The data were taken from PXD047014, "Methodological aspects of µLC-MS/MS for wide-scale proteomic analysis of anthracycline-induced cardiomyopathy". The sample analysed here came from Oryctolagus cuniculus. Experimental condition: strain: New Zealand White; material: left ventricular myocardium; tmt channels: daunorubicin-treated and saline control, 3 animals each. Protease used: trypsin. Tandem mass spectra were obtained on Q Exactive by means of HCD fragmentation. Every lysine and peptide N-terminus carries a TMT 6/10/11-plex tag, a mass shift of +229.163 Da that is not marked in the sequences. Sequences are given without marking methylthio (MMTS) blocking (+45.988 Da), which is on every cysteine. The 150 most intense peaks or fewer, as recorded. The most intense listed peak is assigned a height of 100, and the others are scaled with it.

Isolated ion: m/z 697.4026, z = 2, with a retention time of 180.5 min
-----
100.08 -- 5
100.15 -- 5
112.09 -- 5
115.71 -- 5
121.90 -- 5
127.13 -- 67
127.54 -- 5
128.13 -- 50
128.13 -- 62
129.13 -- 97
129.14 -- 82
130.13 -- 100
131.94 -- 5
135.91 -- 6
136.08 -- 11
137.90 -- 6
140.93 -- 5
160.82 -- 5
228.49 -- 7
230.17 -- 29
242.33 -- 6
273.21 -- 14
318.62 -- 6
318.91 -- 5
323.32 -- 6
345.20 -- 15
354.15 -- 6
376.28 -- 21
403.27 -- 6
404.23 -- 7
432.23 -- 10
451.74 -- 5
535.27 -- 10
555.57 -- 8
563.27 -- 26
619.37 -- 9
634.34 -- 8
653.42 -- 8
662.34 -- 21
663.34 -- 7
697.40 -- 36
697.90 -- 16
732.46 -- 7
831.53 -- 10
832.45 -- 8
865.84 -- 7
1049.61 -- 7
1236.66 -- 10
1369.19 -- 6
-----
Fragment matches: 376.28 y1 +K, 619.37 y3 +GW, 732.46 y4 +L, 831.53 y5 +V, 1049.61 y7 +SM, 345.20 b1 +D, 432.23 b2 +S, 563.27 b3 +M, 662.34 b4 +V, 832.45 b6 +LG, 404.23 a2, 535.27 a3, 634.34 a4, 697.40 precursor++, 230.17 whole tag, 127.13 tag reporter, 128.13 tag reporter, 128.13 tag reporter, 129.13 tag reporter, 129.14 tag reporter, 130.13 tag reporter, 663.34 b4 M+1, 697.90 precursor++ M+1
Peptide: DSMVLGWK, secure
Chemical formula: C58[13C]8H106N12[15N]2O16S; Monoisotopic mass: 1392.7841 Da; Precursor error: +4.7 ppm; Explained intensity: 81%; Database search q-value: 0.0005; From protein: Myomesin-1 (MYOM1, A0A5F9DAG5); Position in protein: 971-978; Species: Oryctolagus cuniculus; Residues whose order the peaks leave open: none